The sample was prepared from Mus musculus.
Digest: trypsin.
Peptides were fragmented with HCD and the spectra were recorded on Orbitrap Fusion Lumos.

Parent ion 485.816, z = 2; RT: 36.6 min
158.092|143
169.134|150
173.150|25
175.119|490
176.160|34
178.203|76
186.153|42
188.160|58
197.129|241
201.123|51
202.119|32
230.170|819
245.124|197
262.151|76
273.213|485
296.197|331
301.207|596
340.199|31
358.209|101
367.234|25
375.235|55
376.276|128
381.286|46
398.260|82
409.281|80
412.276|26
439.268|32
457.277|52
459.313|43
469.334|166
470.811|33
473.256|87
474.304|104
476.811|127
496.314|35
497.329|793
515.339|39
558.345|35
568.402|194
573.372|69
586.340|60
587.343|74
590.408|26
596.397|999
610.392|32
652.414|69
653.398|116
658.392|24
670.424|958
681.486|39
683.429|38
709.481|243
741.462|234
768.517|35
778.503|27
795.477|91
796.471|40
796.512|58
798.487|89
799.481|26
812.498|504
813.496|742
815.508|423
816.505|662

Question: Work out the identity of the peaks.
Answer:
y1+ +R 175.119
y2+ +S 262.151
y3+ +L 375.235
y4+ +V 474.304
y5+ +V 573.372
y6+ +P 670.424
b1+ +[+229.1629]-A 301.207
b2+ +P 398.260
b3+ +V 497.329
b4+ +V 596.397
b5+ +L 709.481
b6+ +S 796.512
y1-NH3+ 158.092
y2-NH3+ 245.124
y3-NH3+ 358.209
y4-NH3+ 457.277
y6-H2O+ 652.414
y6-NH3+ 653.398
b6-H2O+ 778.503
a1+ 273.213
a3+ 469.334
a4+ 568.402
a5+ 681.486
a6+ 768.517
p-H2O++ 476.811
internal-PV-CO 169.134
internal-PV 197.129
internal-LS 201.123
internal-PVV 296.197
internal-PVVL 409.281
internal-PVVLS 496.314
whole tag 230.170

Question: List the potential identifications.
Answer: [+229.1629]-APVVLSR
How sure: firm, 99%

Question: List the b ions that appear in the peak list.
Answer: b1, b2, b3, b4, b5 and b6.